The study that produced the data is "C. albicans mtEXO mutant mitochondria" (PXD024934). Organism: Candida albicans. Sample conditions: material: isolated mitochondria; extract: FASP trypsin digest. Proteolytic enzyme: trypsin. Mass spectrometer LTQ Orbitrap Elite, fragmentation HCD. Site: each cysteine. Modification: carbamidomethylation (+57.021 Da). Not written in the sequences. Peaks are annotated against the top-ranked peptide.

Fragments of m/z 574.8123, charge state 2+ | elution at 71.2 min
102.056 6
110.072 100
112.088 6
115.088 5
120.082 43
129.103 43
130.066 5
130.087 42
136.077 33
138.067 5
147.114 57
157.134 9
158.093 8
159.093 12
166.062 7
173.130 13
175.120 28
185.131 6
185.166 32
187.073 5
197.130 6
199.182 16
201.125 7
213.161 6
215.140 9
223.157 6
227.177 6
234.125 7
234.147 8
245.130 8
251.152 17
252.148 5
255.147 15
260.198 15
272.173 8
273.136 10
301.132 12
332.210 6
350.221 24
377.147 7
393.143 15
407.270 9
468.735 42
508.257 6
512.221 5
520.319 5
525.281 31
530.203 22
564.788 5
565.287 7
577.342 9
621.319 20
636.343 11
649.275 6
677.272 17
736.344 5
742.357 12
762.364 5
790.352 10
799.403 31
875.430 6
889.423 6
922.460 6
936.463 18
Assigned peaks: 110.072 (imm H); 120.082 (imm F); 129.103 (y1-H2O); 130.087 (y1-NH3); 136.077 (imm Y); 147.114 (y1); 185.166 (a2); 213.161 (b2); 223.157 (int LH-CO); 251.152 (int LH); 260.198 (y2); 273.136 (int HY-CO); 301.132 (int HY); 332.210 (b3-H2O); 350.221 (b3); 377.147 (int NDF); 393.143 (int YND); 407.270 (y3); 468.735 (y7++); 525.281 (y8++); 530.203 (int HYND); 636.343 (y5); 742.357 (b6); 799.403 (y6); 889.423 (b7); 936.463 (y7)
Interpretation: VLHYNDFLK 0.99
Modifications: none
Calculated mass: 1147.6026 Da
Precursor error: +6.5 ppm
Backbone bonds with an ion: 7 of 8
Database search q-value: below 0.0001
Organism: Candida albicans